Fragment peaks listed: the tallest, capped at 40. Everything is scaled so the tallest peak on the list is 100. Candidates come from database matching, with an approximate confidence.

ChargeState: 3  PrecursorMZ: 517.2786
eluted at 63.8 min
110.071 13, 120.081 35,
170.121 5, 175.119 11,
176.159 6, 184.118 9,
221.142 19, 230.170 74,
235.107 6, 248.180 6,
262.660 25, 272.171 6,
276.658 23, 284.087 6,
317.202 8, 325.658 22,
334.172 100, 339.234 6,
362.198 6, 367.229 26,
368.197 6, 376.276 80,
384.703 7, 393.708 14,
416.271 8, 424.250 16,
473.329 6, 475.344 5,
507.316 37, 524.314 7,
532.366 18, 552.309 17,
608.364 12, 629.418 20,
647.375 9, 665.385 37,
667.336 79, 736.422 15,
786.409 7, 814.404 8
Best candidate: [TMT6plex]-HGQDFAGTMK[TMT6plex], 99%
PTMs: a TMT 6/10/11-plex tag on the N-terminus and a TMT 6/10/11-plex tag on K10
Chemical formula: C62[13C]8H110N16[15N]2O19S
Calculated monoisotopic mass: 1548.8124 Da
Error: +1.0 ppm
Share of listed intensity explained: 77%
Cleavages seen: 9 of 9
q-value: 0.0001
Peak assignments: y1 = 376.28; y2 = 507.32; y3 = 608.36; y4 = 665.39; y5 = 736.42; b1 = 367.23; b1^2 = 184.12; b2 = 424.25; b3 = 552.31; b3^2 = 276.66; b4 = 667.34; b4^2 = 334.17; b5 = 814.40; y4-H2O = 647.38; b4-NH3^2 = 325.66; a1 = 339.23; a3 = 524.31; a5 = 786.41; imm(H) = 110.07; imm(F) = 120.08; tag ion = 230.17

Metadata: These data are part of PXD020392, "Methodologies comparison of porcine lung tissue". Sample from Sus scrofa domesticus. Recorded for this sample: material: lung tissue; tmt mix: control and hydrogen sulfide inhalation lung samples; fraction: fraction 4. Peptides were produced with trypsin as the protease. The measurements used Orbitrap Fusion Lumos as the mass spectrometer and HCD for fragmentation.